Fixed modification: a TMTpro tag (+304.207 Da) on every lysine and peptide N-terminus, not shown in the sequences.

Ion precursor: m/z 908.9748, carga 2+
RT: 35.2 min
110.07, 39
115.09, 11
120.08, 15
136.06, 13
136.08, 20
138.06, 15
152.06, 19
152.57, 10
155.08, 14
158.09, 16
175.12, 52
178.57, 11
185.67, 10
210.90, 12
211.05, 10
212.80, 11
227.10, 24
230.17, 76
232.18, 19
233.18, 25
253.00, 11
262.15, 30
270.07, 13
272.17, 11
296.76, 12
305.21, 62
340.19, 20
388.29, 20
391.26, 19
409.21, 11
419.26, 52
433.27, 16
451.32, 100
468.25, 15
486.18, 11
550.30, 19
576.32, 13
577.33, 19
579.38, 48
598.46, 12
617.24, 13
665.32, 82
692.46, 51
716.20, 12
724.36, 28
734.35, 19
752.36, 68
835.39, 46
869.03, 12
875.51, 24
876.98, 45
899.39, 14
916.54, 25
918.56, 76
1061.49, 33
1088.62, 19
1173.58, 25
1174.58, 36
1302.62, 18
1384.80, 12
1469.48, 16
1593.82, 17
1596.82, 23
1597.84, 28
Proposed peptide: NMDSM[Oxidation]PELQK
Conf.: 99%
Mods: oxidation on M5; Elemental formula: C64[13C]14H131N15[15N]4O25S2; Calculated monoisotopic mass: 1815.9356 Da; Precursor mass error: -0.3 ppm; Bond coverage: 8 of 9; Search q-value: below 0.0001; Protein: Regulator of nonsense transcripts 1 (UPF1, Q92900); Location: 578-587
Identified fragments:
110.07, 39 = unassigned
115.09, 11 = unassigned
120.08, 15 = unassigned
136.06, 13 = unassigned
136.08, 20 = unassigned
138.06, 15 = unassigned
152.06, 19 = unassigned
152.57, 10 = unassigned
155.08, 14 = unassigned
158.09, 16 = unassigned
175.12, 52 = unassigned
178.57, 11 = unassigned
185.67, 10 = unassigned
210.90, 12 = unassigned
211.05, 10 = unassigned
212.80, 11 = unassigned
227.10, 24 = unassigned
230.17, 76 = unassigned
232.18, 19 = unassigned
233.18, 25 = unassigned
253.00, 11 = unassigned
262.15, 30 = unassigned
270.07, 13 = unassigned
272.17, 11 = unassigned
296.76, 12 = unassigned
305.21, 62 = intact tag
340.19, 20 = int PEL
388.29, 20 = unassigned
391.26, 19 = a1
409.21, 11 = unassigned
419.26, 52 = b1
433.27, 16 = unassigned
451.32, 100 = y1
468.25, 15 = int PELQ
486.18, 11 = unassigned
550.30, 19 = b2
576.32, 13 = unassigned
577.33, 19 = unassigned
579.38, 48 = y2
598.46, 12 = unassigned
617.24, 13 = unassigned
665.32, 82 = b3
692.46, 51 = y3
716.20, 12 = unassigned
724.36, 28 = a4
734.35, 19 = b4-H2O
752.36, 68 = b4
835.39, 46 = b5-CH4SO
869.03, 12 = unassigned
875.51, 24 = unassigned
876.98, 45 = parent-CH4SO²⁺
899.39, 14 = b5
916.54, 25 = unassigned
918.56, 76 = y5
1061.49, 33 = b7-CH4SO
1088.62, 19 = y7-CH4SO
1173.58, 25 = unassigned
1174.58, 36 = b8-CH4SO
1302.62, 18 = b9-CH4SO
1384.80, 12 = unassigned
1469.48, 16 = unassigned
1593.82, 17 = unassigned
1596.82, 23 = unassigned
1597.84, 28 = unassigned

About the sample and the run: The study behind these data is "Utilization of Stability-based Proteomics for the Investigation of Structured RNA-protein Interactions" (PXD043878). The sample was obtained from Homo sapiens. LNCaP nuclear lysates treated with RNA ligands; SPROX, TPP or triple helix pulldown; iFASP digestion, TMT 16-plex labelling, offline C18 cleanup; LC-MS/MS on Orbitrap Exploris 480. Sample conditions: strain: LNCaP; material: nuclear lysate. The digestion used trypsin. Mass spectrometer Orbitrap Exploris 480, fragmentation HCD.